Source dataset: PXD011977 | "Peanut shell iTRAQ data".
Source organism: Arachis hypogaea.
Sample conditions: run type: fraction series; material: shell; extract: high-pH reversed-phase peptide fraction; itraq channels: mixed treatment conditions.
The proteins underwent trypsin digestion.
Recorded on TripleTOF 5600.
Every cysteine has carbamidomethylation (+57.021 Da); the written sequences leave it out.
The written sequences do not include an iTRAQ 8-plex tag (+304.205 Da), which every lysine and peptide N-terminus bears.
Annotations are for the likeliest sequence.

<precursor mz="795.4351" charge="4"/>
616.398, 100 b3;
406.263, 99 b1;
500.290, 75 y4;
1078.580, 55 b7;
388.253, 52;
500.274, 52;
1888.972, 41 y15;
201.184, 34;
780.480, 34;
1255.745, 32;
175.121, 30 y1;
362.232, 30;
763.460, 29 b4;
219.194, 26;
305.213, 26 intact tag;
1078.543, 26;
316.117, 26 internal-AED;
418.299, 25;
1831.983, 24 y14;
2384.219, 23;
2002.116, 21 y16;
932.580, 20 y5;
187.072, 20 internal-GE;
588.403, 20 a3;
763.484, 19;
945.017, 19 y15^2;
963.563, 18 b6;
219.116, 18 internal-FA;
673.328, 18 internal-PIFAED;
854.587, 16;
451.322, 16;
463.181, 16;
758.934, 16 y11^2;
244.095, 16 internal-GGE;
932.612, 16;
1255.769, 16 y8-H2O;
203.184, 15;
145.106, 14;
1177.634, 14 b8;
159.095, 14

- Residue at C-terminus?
  Arginine (R).

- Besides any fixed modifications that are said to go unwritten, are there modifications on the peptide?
  The answer is no.

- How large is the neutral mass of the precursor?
  Result 3177.711 Da; calc: (m/z − 1.00728) × 4.

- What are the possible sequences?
  TPIFAEDVLGGEEGEGELVKPVER
Estimated confidence: very strong, 99%

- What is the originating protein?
  ER membrane protein complex subunit 10 (Ahy_B04g073637, A0A444ZQW5), residues 214 to 237 (shared; other genes: 1).

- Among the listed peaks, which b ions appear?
  b1, b3, b4, b6, b7 and b8.

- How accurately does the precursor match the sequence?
  The deviation from the calculated m/z of 795.4327 is +3.0 ppm.